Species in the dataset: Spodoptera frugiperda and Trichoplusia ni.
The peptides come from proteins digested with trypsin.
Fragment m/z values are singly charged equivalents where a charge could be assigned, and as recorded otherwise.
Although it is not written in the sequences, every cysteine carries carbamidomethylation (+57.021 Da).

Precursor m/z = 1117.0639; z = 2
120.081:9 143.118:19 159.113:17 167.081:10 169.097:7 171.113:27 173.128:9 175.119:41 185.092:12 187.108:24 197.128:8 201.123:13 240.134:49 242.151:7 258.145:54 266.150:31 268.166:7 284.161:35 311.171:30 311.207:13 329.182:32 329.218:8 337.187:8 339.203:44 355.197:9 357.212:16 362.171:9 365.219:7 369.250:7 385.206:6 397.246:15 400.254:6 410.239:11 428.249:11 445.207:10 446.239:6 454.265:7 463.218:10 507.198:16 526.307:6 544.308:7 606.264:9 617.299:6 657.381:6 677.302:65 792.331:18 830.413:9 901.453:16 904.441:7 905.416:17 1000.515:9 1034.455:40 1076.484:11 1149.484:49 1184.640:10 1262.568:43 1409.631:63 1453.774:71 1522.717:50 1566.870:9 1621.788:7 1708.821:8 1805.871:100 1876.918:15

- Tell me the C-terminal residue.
  The residue is arginine (R).

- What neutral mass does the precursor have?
  2232.113 Da, where the mass equals 2 times (m/z − 1.00728).

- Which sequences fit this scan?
  1. AVSVAPSVLFIDEIDAVCGN(deam)R	confident

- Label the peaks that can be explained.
  120.081 [immonium F], 143.118 [a(2)+], 159.113 [internal VS-CO], 167.081 [internal PS-H2O], 169.097 [internal AP], 171.113 [b(2)+], 175.119 [y(1)+], 185.092 [internal PS], 187.108 [internal VS], 240.134 [b(3)-H2O+], 258.145 [b(3)+], 266.150 [internal PSV-H2O], 268.166 [internal VAP], 284.161 [internal PSV], 329.218 [a(4)+], 339.203 [b(4)-H2O+], 355.197 [internal SVAP], 357.212 [b(4)+], 397.246 [internal PSVL], 400.254 [a(5)+], 410.239 [b(5)-H2O+], 428.249 [b(5)+], 507.198 [y(4)+], 544.308 [internal PSVLF], 606.264 [y(5)+], 677.302 [y(6)+], 792.331 [y(7)+], 905.416 [y(8)+], 1034.455 [y(9)+], 1149.484 [y(10)+], 1262.568 [y(11)+], 1409.631 [y(12)+], 1522.717 [y(13)+], 1621.788 [y(14)+], 1708.821 [y(15)+], 1805.871 [y(16)+], 1876.918 [y(17)+]

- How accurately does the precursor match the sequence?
  Using the theoretical m/z of 1117.0621, one obtains an error of +1.6 ppm.